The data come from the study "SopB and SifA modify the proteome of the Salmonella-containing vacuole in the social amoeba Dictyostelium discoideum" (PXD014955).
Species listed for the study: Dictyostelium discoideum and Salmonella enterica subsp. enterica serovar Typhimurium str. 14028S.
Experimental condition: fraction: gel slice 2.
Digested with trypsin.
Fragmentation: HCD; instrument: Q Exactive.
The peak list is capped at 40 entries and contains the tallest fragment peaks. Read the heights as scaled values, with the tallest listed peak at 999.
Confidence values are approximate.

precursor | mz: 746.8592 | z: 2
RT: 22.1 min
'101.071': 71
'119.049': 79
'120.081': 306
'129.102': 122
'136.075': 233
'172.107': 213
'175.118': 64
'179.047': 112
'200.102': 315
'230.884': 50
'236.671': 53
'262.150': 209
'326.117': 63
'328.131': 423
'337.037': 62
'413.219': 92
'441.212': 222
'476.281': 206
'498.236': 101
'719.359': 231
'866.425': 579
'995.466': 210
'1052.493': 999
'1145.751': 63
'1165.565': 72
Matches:
1) C(+39.99)LALGEFNETISR | 70%
Measured neutral mass: 1491.704 Da
Peak annotations: y9 = 1052.493; y7 = 866.425; b3 = 328.131; Imm-F = 120.081; y6 = 719.359; b4 = 441.212; y8 = 995.466; y2 = 262.150; y4 = 476.281; b5 = 498.236; a4 = 413.219; y10 = 1165.565; y1 = 175.118